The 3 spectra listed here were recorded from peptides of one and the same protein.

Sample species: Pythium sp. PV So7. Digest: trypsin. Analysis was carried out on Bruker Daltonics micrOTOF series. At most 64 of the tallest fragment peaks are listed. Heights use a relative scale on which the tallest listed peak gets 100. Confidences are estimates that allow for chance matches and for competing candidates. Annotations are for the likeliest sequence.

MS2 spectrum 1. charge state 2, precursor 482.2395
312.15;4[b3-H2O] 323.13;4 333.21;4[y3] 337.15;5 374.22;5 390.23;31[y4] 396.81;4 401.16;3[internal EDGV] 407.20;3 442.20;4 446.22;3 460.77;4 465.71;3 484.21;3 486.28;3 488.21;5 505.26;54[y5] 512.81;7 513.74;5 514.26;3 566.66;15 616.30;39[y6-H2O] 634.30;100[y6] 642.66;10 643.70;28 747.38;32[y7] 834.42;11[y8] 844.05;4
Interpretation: ESIEDGVSK [firm, 99%]

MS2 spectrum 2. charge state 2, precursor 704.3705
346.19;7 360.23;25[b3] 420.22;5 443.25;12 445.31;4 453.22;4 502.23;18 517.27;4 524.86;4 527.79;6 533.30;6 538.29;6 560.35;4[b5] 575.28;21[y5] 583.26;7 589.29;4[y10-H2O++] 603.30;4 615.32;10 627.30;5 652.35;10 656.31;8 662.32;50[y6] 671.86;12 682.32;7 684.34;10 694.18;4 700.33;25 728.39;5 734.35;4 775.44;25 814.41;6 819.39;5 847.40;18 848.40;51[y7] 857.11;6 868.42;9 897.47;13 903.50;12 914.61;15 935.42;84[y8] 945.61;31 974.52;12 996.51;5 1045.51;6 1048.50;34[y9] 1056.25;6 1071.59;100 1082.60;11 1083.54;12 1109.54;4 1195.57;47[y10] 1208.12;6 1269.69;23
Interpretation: LVFLSWSPDTSR [firm, 99%]

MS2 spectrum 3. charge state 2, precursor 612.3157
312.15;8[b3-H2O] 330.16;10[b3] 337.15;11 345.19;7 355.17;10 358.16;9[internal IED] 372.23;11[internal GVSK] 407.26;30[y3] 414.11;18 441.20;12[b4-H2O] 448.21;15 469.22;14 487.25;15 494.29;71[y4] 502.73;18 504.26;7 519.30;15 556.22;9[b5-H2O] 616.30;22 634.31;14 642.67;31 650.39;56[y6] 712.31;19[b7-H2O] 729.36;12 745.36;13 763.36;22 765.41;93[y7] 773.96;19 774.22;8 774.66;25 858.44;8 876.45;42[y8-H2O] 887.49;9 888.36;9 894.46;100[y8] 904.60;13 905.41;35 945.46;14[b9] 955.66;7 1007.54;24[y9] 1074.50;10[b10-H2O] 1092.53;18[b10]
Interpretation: ESIEDGVSKFL [firm, 99%]

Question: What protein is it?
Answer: ADF-H domain-containing protein (P43SY_007558, A0AAD5M5V9, Pythium insidiosum).

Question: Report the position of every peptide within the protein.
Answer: LVFLSWSPDTSR (86-97), ESIEDGVSK (133-141), ESIEDGVSKFL (133-143).

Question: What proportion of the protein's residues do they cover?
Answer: That is 23 of 143 residues, so 16%.